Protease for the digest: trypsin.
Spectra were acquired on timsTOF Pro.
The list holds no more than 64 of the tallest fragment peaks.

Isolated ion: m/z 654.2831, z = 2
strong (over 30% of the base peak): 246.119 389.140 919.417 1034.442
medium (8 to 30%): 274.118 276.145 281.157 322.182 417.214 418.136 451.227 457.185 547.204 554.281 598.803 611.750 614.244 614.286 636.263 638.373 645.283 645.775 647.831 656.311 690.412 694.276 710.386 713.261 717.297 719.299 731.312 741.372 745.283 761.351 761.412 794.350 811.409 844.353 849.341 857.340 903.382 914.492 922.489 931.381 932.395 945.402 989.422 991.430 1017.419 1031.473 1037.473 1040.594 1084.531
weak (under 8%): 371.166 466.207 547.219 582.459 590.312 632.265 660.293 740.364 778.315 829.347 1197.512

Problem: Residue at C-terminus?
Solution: Arginine, R.

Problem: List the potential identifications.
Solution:
  [Gln->pyro-Glu]-QYNGTFYEFR (99%)

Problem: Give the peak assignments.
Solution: 322.182 -> y2, 451.227 -> y3, 614.286 -> y4, 761.351 -> y5, 919.417 -> y7, 389.140 -> b3, 547.219 -> b5, 694.276 -> b6, 857.340 -> b7, 829.347 -> a7, 645.283 -> precursor-H2O++, 645.775 -> precursor-NH3++